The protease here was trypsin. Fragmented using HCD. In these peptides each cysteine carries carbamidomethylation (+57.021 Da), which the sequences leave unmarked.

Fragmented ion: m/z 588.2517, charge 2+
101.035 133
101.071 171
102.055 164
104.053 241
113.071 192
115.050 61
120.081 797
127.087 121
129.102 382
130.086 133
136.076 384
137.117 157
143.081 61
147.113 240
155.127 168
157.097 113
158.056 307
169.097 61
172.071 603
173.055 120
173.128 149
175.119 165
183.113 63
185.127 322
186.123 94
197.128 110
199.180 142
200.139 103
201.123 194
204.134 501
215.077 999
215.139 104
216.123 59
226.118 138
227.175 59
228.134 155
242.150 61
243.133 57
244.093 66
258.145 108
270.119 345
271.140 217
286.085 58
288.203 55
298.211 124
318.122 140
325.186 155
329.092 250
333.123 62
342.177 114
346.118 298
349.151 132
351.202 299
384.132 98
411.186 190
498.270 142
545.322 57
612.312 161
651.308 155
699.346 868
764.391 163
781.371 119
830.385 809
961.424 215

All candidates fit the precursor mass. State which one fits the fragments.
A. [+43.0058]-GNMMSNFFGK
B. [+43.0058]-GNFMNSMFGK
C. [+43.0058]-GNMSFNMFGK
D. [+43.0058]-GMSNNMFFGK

(A)

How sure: 99%
Fragment annotation: b2 215.077; y6 699.346; y7 830.385; Imm-F 120.081; y2 204.134; y1-H2O 129.102; y3 351.202; b3 346.118; b3-NH3 329.092; Imm-M 104.053; y1 147.113; y8 961.424; y5 612.312; y4 498.270; a3 318.122; y1-NH3 130.086; b1 101.035; int(SNF) 349.151; y2-H2O 186.123; int(MSN) 333.123